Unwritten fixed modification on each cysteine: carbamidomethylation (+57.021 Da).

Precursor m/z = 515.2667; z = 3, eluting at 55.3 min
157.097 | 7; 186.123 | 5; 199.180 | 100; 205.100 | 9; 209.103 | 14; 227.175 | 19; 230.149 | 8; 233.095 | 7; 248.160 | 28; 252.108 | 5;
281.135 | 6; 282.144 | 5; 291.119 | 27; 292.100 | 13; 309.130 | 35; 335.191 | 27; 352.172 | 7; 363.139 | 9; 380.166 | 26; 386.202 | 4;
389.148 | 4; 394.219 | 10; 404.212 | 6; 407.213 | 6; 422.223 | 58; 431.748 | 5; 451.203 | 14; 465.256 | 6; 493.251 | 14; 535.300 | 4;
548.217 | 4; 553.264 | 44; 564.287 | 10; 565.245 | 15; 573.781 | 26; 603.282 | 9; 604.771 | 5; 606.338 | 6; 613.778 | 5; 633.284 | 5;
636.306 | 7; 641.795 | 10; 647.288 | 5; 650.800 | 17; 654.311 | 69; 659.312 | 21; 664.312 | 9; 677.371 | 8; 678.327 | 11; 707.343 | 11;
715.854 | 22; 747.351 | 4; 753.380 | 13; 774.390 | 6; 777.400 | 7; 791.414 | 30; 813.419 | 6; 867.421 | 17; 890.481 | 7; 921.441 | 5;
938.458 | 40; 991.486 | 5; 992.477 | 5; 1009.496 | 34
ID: LLGNHAANVTMSSTK
Conf.: very strong
Theoretical neutral mass: 1542.7824 Da
Mass error: -2.7 ppm
Intensity explained: 75%
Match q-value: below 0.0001
Source protein: 3-oxoacyl-[acyl-carrier-protein] synthase 2 (fabF, Q5LR60)
Position in protein: 330-344
Protein's organism: Ruegeria pomeroyi
Order not shown by the fragments: G3-N4, T14-K15
Marked peaks: 199.180 [a2], 205.100 [int TM-CO], 209.103 [int HA], 227.175 [b2], 230.149 [y2-H2O], 233.095 [int TM], 248.160 [y2], 252.108 [int NH], 309.130 [int GNH], 335.191 [y3], 380.166 [int GNHA], 386.202 [int ANVT], 404.212 [y4-H2O], 422.223 [y4], 535.300 [b5], 553.264 [y5], 573.781 [y11²⁺], 606.338 [b6], 636.306 [y6-H2O], 650.800 [y13-NH3²⁺], 654.311 [y6], 659.312 [y13²⁺], 677.371 [b7], 707.343 [y14-NH3²⁺], 715.854 [y14²⁺], 753.380 [y7], 774.390 [b8-NH3], 791.414 [b8], 867.421 [y8], 890.481 [b9], 921.441 [y9-NH3], 938.458 [y9], 991.486 [y10-H2O], 992.477 [y10-NH3], 1009.496 [y10]

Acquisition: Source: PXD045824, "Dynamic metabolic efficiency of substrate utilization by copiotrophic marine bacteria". The study's record names Alteromonas macleodii and Ruegeria pomeroyi DSS-3. Sample details: strain: DSS-3; material: cells; medium: acetate. Digest: trypsin. Instrument: Orbitrap Fusion.